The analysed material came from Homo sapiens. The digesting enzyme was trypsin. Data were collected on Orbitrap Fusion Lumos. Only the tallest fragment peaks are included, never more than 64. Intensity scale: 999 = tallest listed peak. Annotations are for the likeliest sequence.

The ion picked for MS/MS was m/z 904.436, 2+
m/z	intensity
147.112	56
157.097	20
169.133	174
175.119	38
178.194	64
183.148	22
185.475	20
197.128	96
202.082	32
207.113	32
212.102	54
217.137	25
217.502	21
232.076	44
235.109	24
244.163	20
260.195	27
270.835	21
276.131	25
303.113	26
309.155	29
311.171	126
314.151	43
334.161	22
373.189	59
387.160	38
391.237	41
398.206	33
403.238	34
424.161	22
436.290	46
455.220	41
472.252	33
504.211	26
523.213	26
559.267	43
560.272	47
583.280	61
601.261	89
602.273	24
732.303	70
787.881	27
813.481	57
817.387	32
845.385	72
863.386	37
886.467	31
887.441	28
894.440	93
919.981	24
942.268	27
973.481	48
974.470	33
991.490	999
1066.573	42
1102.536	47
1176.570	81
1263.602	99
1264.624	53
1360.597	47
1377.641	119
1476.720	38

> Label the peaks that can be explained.
147.112 -> y1 +K, 260.195 -> y2 +L, 391.237 -> y3 +M, 894.440 -> y7, 991.490 -> y8 +P, 560.272 -> y9(2+) +Q, 1176.570 -> y10 +G, 1263.602 -> y11 +S, 1377.641 -> y12 +N, 1476.720 -> y13 +V, 235.109 -> b2 +FS, 817.387 -> b8, 973.481 -> y8-H2O, 974.470 -> y8-NH3, 1102.536 -> y9-NH3, 1360.597 -> y12-NH3, 314.151 -> b3-H2O, 207.113 -> a2, 169.133 -> int. PV-CO, 197.128 -> int. PV, 202.082 -> int. NS, 212.102 -> int. PN, 309.155 -> int. PPN, 311.171 -> int. PVN, 387.160 -> int. NSGQ, 398.206 -> int. SPVN, 504.211 -> int. PNYE, 583.280 -> int. PVNSGQ, 601.261 -> int. PPNYE, 732.303 -> int. PPNYEM

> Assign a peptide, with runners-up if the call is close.
FSPVNSGQPPNYEMLK
Confidence: 99%

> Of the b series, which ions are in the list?
b2 and b8.

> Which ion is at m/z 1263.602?
The ion observed at m/z 1263.602 is y11. It represents the last 11 residues (SGQPPNYEMLK), charge 1+.

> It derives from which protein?
Interferon-induced transmembrane protein 2 (IFITM2, Q01629), residues 8 to 23; the same sequence is also encoded elsewhere (other genes: 2).